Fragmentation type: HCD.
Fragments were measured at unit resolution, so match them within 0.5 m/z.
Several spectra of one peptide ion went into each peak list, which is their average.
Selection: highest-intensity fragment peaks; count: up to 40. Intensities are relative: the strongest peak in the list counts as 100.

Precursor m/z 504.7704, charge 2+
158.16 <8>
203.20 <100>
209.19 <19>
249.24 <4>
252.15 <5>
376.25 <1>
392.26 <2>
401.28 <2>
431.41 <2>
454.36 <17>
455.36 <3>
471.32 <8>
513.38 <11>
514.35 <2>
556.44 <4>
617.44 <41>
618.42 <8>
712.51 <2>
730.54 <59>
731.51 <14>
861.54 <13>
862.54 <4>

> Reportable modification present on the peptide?
Modifications to report: none.

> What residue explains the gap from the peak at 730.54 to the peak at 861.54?
That is a gap of 131.00, so it matches methionine (M) (residue mass 131.04).

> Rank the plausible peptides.
FMIYVHAK (firm)

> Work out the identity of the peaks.
454.36 is y4, 617.44 is y5 +Y, 730.54 is y6 +I, 861.54 is y7 +M, 392.26 is b3 +FMI, 862.54 is b7, 712.51 is y6-H2O, 455.36 is y4 M+1, 618.42 is y5 M+1, 731.51 is y6 M+1

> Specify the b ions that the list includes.
b3 and b7.

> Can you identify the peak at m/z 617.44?
At m/z 617.44 the ion is y5, which denotes the last 5 residues (YVHAK), charge 1+.